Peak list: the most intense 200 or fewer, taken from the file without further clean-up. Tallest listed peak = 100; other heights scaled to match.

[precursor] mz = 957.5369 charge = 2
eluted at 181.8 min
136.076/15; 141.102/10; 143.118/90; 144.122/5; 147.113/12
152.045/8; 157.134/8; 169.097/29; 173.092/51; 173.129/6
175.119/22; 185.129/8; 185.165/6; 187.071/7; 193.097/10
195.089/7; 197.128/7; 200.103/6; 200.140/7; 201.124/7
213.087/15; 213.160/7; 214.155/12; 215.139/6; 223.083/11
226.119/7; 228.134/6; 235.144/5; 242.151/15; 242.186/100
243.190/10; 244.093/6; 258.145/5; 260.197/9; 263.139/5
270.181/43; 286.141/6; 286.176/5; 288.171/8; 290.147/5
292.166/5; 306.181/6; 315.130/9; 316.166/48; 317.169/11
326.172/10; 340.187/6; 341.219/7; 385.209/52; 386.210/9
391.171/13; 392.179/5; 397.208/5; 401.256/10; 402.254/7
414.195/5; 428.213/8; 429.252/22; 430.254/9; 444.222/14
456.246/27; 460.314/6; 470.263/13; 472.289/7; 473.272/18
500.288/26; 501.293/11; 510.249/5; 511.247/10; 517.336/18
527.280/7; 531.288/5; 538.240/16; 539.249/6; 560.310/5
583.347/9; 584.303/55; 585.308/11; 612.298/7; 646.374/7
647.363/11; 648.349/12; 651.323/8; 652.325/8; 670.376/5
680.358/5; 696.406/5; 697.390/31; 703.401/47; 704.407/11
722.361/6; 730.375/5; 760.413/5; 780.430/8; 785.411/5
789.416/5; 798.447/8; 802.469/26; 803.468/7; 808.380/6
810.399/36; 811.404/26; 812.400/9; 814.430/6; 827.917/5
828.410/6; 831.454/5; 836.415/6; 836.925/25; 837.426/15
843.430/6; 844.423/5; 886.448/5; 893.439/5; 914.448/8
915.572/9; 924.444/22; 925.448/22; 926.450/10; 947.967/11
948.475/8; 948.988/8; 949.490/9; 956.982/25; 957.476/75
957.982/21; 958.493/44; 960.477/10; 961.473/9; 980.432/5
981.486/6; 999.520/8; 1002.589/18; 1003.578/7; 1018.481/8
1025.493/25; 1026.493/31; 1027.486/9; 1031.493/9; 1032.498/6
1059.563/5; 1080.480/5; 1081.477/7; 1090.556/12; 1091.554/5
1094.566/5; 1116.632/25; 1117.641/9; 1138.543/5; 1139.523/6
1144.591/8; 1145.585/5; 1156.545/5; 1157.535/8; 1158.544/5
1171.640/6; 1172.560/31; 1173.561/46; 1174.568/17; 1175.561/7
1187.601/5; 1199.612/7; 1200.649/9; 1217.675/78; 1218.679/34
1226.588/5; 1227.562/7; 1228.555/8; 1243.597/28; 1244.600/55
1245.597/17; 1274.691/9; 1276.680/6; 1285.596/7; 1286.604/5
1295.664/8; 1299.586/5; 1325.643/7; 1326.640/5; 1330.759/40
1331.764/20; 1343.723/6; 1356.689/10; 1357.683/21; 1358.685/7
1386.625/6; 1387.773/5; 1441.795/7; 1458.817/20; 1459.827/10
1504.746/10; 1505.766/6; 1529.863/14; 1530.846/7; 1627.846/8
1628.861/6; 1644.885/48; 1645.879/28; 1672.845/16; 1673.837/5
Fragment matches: 147.11 = y1+ +K, 260.20 = y2+ +L, 460.31 = y4+ +SI, 517.34 = y5+ +G, 646.37 = y6+ +E, 703.40 = y7+ +G, 802.47 = y8+ +V, 1002.59 = y10+ +SI, 1116.63 = y11+ +N, 1217.68 = y12+ +T, 1330.76 = y13+ +I, 1458.82 = y14+ +Q, 1529.86 = y15+ +A, 1644.89 = y16+ +D, 270.18 = b2+ +(cam)-LV, 385.21 = b3+ +D, 456.25 = b4+ +A, 584.30 = b5+ +Q, 697.39 = b6+ +I, 798.45 = b7+ +T, 999.52 = b9+ +NS, 1200.65 = y12-NH3+, 1441.80 = y14-NH3+, 1627.85 = y16-NH3+, 814.43 = y16-NH3++, 680.36 = b6-NH3+, 780.43 = b7-H2O+, 143.12 = a1+, 242.19 = a2+, 173.13 = internal-SI-CO, 185.17 = internal-IV-CO, 187.07 = internal-DA, 197.13 = internal-IT-H2O, 200.10 = internal-AQ, 201.12 = internal-SI, 213.16 = internal-IV, 214.16 = internal-QI-CO, 215.14 = internal-IT, 242.15 = internal-QI, 244.09 = internal-GEG, 258.15 = internal-GSI, 286.14 = internal-VDA, 315.13 = internal-DAQ, 428.21 = internal-DAQI, 144.12 = a1+ 13C, 243.19 = a2+ 13C, 386.21 = b3+ 13C, 585.31 = b5+ 13C, 704.41 = y7+ 13C, 803.47 = y8+ 13C, 1117.64 = y11+ 13C, 1218.68 = y12+ 13C, 1331.76 = y13+ 13C, 1459.83 = y14+ 13C, 1628.86 = y16-NH3+ 13C, 1645.88 = y16+ 13C
Suggested sequence: (cam)-LVDAQITNSIVGEGSILK
Conf.: 0.70
Next best: none

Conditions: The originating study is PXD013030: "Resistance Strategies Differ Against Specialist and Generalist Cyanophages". Recorded for this sample: organism: Synechococcus; treatment: cyanophage infection. Protease used: trypsin. The spectra come from Q Exactive, and fragmentation was by HCD.